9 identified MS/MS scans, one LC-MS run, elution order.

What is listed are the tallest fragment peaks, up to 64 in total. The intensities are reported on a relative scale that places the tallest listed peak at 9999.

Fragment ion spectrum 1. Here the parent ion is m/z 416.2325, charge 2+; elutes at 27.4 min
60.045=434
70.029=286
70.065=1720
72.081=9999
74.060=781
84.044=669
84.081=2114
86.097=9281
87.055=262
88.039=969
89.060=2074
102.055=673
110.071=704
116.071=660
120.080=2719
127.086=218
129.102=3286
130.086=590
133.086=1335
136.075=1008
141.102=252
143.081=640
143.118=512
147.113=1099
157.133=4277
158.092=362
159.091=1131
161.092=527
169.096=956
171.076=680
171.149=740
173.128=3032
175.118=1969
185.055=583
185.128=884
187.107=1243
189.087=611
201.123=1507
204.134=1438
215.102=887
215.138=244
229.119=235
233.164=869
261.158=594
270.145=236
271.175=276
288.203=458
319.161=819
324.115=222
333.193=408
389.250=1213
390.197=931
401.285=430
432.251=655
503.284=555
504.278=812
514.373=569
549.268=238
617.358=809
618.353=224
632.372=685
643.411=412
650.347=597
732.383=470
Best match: VDLDTLR, very strong, 99%
Mods: none
Formula: C35H62N10O13
Stretches of unproven order: none
Peak annotations: 175.12 [y1 +R]; 288.20 [y2 +L]; 389.25 [y3 +T]; 504.28 [y4 +D]; 617.36 [y5 +L]; 732.38 [y6 +D]; 215.10 [b2 +VD]; 158.09 [y1-NH3]; 271.18 [y2-NH3]; 187.11 [a2]; 72.08 [imm(V)]; 74.06 [imm(T)]; 86.10 [imm(L/I)]; 88.04 [imm(D)]

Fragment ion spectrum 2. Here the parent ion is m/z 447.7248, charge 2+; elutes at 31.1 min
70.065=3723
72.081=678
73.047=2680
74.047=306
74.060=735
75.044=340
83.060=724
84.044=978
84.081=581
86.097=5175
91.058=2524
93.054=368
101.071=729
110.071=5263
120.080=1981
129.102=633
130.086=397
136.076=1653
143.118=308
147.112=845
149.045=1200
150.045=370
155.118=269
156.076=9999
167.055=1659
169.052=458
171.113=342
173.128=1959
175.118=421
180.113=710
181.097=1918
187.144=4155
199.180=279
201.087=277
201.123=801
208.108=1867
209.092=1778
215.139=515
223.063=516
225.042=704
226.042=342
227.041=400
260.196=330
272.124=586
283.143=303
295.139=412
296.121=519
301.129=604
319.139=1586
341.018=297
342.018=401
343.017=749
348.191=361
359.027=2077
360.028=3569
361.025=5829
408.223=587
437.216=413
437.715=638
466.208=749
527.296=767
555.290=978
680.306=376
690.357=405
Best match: TLAEAC[+45.9877]IK, strong, 90%
Peak annotations: 147.11 [y1 +K]; 260.20 [y2 +I]; 680.31 [y6]; 215.14 [b2 +TL]; 129.10 [y1-H2O]; 130.09 [y1-NH3]; 74.06 [a1]; 187.14 [a2]; 84.04 [imm(E-H2O)]; 84.08 [imm(K-NH3)]; 86.10 [imm(L/I)]

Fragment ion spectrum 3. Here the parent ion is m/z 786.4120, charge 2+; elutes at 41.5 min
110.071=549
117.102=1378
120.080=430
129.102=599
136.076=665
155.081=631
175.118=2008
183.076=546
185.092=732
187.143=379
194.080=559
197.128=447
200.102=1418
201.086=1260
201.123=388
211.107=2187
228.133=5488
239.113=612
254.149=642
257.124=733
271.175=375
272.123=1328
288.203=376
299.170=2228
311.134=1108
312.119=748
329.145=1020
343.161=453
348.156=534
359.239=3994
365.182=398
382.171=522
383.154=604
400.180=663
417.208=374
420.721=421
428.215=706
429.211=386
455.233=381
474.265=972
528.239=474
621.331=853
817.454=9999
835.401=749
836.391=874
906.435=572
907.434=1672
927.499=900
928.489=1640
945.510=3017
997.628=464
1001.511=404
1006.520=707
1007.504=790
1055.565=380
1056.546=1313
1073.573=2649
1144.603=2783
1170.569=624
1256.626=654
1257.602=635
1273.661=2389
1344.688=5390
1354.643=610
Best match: VQAEAQQPVFDALR, very strong, 99%
Mods: none
Formula: C69H110N20O22
Protein match: Plectin (PLEC, A0A8I3N0L9)
Location: 1216-1229
Stretches of unproven order: V1-Q2, P8-V9
Peak annotations: 175.12 [y1 +R]; 288.20 [y2 +L]; 359.24 [y3 +A]; 474.27 [y4 +D]; 621.33 [y5 +F]; 817.45 [y7 +PV]; 945.51 [y8 +Q]; 1073.57 [y9 +Q]; 1144.60 [y10 +A]; 1273.66 [y11 +E]; 1344.69 [y12 +A]; 228.13 [b2 +VQ]; 299.17 [b3 +A]; 428.22 [b4 +E]; 927.50 [y8-H2O]; 928.49 [y8-NH3]; 1055.57 [y9-H2O]; 1056.55 [y9-NH3]; 1256.63 [y11-NH3]; 211.11 [b2-NH3]; 835.40 [b8-NH3]; 271.18 [a3]; 183.08 [int(AE-H2O)]; 197.13 [int(PV)]; 200.10 [int(QA)]; 201.09 [int(AE)]; 257.12 [int(QQ)]; 272.12 [int(AEA)]; 311.13 [int(QAE-H2O)]; 329.15 [int(QAE)]; 400.18 [int(QAEA)]; 120.08 [imm(F)]

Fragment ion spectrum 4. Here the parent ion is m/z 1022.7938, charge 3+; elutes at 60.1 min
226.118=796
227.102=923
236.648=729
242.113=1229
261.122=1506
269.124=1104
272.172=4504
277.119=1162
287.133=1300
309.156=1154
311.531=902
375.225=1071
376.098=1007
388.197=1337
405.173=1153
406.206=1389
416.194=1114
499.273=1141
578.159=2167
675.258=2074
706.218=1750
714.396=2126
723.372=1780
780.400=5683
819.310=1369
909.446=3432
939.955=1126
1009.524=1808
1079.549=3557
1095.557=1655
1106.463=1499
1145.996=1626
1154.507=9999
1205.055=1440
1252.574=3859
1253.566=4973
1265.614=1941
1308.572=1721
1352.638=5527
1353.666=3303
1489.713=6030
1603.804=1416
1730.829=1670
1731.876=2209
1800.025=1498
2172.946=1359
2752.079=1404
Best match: SAAGFEPVPEC[+45.9877]SDGAIHSWAVEGPQPEPR, strong, 90%
Protein match: Desmoglein-1 (DSG1, Q02413)
Location: 579-607
Peak annotations: 272.17 [y2 +PR]; 723.37 [y6]; 780.40 [y7 +G]; 909.45 [y8 +E]; 1079.55 [y10 +AV]; 1265.61 [y11 +W]; 1352.64 [y12 +S]; 1489.71 [y13 +H]; 1730.83 [y16 +GAI]; 1154.51 [y21 2+]; 1252.57 [y23 2+ +PV]; 287.13 [b4]; 1146.00 [y21-NH3 2+]; 1308.57 [y24-NH3 2+]; 269.12 [b4-H2O]; 416.19 [b5-H2O]; 226.12 [int(PQ)]; 227.10 [int(EP)]; 277.12 [int(FE)]; 376.10 [int(PEC[+45.9877])]; 405.17 [int(AGFE)]; 578.16 [int(PEC[+45.9877]SD)]

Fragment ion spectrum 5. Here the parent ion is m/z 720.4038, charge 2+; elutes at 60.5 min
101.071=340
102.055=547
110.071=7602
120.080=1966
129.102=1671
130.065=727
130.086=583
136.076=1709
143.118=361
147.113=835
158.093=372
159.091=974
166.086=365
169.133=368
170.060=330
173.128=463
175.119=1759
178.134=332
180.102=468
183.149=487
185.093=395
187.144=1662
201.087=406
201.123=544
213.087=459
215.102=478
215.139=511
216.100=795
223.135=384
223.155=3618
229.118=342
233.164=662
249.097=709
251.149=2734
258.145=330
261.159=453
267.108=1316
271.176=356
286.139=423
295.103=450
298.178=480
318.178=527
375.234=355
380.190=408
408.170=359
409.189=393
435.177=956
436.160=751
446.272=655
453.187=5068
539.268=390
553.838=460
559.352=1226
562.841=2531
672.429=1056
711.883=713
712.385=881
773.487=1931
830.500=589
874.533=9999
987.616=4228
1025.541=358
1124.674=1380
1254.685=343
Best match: WEHITTLIASLR, very strong, 99%
Mods: none
Formula: C66H106N18O18
Protein match: mitogen-activated protein kinase kinase kinase (MAP3K5, A0A8C0M897)
Location: 1076-1087
Stretches of unproven order: W1-E2, T6-L7, S10-L11
Peak annotations: 175.12 [y1 +R]; 375.23 [y3 +SL]; 446.27 [y4 +A]; 559.35 [y5 +I]; 773.49 [y7 +TL]; 874.53 [y8 +T]; 987.62 [y9 +I]; 1124.67 [y10 +H]; 562.84 [y10 2+]; 453.19 [b3 +WEH]; 158.09 [y1-NH3]; 271.18 [y2-NH3]; 553.84 [y10-H2O 2+]; 435.18 [b3-H2O]; 711.88 [precursor-NH3 2+]; 173.13 [int(SL-CO)]; 187.14 [int(IT-CO)]; 201.12 [int(SL)]; 215.14 [int(IT)]; 223.16 [int(HI-CO)]; 249.10 [int(EH-H2O)]; 251.15 [int(HI)]; 267.11 [int(EH)]; 380.19 [int(EHI)]; 102.06 [imm(E)]; 110.07 [imm(H)]; 159.09 [imm(W)]; 712.39 [precursor-NH3 2+ isotope]

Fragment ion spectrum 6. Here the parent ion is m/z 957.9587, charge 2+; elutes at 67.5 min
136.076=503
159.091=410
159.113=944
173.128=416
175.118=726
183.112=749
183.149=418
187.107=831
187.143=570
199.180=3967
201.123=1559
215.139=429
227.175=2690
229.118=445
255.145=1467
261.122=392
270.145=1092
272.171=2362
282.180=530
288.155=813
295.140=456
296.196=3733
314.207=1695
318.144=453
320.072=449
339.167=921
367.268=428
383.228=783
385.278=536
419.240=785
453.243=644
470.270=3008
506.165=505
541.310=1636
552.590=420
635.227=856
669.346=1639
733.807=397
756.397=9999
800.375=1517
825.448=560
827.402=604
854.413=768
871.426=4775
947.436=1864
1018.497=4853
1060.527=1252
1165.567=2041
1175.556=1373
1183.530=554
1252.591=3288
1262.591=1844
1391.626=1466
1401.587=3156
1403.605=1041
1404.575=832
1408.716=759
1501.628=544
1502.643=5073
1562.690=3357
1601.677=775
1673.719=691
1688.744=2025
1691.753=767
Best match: LISVSSEGHC[+45.9877]IIYYER, strong, 90%
Peak annotations: 175.12 [y1 +R]; 1502.64 [y12]; 1688.74 [y14 +SV]; 227.18 [b2 +LI]; 314.21 [b3 +S]; 296.20 [b3-H2O]; 199.18 [a2]; 136.08 [imm(Y)]

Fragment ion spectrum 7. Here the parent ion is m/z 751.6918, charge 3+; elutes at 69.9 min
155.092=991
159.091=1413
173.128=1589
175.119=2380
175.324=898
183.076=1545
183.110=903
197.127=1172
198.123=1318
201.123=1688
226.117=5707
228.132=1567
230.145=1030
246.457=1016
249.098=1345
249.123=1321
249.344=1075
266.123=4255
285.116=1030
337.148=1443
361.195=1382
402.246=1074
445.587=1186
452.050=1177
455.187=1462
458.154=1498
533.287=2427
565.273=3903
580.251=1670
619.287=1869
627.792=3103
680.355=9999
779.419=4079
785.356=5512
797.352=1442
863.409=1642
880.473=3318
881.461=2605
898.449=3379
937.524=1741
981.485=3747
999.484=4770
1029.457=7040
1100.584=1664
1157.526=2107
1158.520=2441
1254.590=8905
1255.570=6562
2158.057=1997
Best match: HQLGEYGLTPQC[+45.9877]TVFMNLR, strong, 90%
Peak annotations: 175.12 [y1 +R]; 402.25 [y3 +NL]; 533.29 [y4 +M]; 680.36 [y5 +F]; 779.42 [y6 +V]; 880.47 [y7 +T]; 1029.46 [y8 +C[+45.9877]]; 1157.53 [y9 +Q]; 1254.59 [y10 +P]; 627.79 [y10 2+]; 266.12 [b2 +HQ]; 565.27 [b5 +LGE]; 785.36 [b7 +YG]; 898.45 [b8 +L]; 999.48 [b9 +T]; 619.29 [y10-NH3 2+]; 249.10 [b2-NH3]; 361.20 [b3-H2O]; 981.49 [b9-H2O]; 173.13 [int(TV-CO)]; 198.12 [int(PQ-CO)]; 201.12 [int(TV)]; 226.12 [int(PQ)]; 228.13 [int(NL)]; 1158.52 [y9 isotope]

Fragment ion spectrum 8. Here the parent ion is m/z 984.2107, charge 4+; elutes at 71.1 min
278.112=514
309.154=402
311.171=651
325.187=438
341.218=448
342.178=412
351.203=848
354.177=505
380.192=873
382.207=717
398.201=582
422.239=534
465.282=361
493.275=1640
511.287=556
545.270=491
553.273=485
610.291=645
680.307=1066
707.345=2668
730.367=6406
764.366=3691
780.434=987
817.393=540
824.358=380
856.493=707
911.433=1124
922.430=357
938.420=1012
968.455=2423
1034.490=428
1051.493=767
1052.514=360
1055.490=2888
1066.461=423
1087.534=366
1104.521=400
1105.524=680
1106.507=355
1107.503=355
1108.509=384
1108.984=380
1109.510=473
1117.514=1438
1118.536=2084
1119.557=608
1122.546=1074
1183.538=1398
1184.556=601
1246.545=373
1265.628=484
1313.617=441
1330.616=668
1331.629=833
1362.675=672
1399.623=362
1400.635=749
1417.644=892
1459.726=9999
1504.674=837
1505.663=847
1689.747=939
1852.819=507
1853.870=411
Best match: TTSGYSGGLNLAYGGLTSPGLNYGQSSFQSGFGPGGSFSR, strong, 90%
Mods: none
Formula: C173H253N47O59
Protein match: Keratin, type II cytoskeletal 8 (KRT8, A0A8C0TLW9)
Location: 423-462
Stretches of unproven order: T1-N10, Y13-S18, P19-N22, G24-Q25, G36-R40
Peak annotations: 553.27 [y5]; 610.29 [y6 +G]; 707.35 [y7 +P]; 354.18 [y7 2+]; 764.37 [y8 +G]; 911.43 [y9 +F]; 968.46 [y10 +G]; 1055.49 [y11 +S]; 1183.54 [y12 +Q]; 1330.62 [y13 +F]; 1417.64 [y14 +S]; 1504.67 [y15 +S]; 1689.75 [y17 +GQ]; 1852.82 [y18 +Y]; 1117.51 [y22 2+]; 938.42 [b10]; 1051.49 [b11 +L]; 1122.55 [b12 +A]; 1400.64 [y14-NH3]; 1108.51 [y22-H2O 2+]; 1034.49 [b11-NH3]; 1104.52 [b12-H2O]; 1105.52 [b12-NH3]; 278.11 [int(NY)]; 341.22 [int(LNL)]; 342.18 [int(GGLN)]; 382.21 [int(PGLN)]; 545.27 [int(PGLNY)]; 1331.63 [y13 isotope]

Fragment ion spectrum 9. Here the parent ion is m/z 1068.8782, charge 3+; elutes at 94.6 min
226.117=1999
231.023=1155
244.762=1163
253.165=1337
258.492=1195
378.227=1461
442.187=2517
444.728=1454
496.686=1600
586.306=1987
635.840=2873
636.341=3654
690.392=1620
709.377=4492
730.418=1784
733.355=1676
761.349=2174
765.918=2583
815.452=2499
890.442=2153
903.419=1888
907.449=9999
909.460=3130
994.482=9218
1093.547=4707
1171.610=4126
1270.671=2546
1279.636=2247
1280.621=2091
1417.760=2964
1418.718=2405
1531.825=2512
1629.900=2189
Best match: LRPLSYPQTDVFLVC[+45.9877]FSVVSPSSFENVK, strong, 90%
Peak annotations: 636.34 [y5]; 907.45 [y8 +PSS]; 994.48 [y9 +S]; 1093.55 [y10 +V]; 1279.64 [y12 +SV]; 730.42 [b6]; 1171.61 [b10]; 586.31 [b10 2+]; 1270.67 [b11 +V]; 635.84 [b11 2+]; 1417.76 [b12 +F]; 709.38 [b12 2+]; 765.92 [b13 2+ +L]; 1629.90 [b14 +V]; 815.45 [b14 2+]; 253.17 [b2-NH3]; 226.12 [int(PQ)]

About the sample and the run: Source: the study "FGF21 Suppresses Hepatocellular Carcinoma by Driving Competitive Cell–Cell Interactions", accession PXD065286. Sample source (organism): Canis lupus familiaris. Recorded for this sample: strain: MDCK; material: cells; genotype: FLAG-tagged ASK1 stable expression with tetracycline-inducible Scrib shRNA; extract: biotin switch, anti-FLAG immunoprecipitation of ASK1, trypsin digest. Digestion: trypsin. Instrument used: Q Exactive.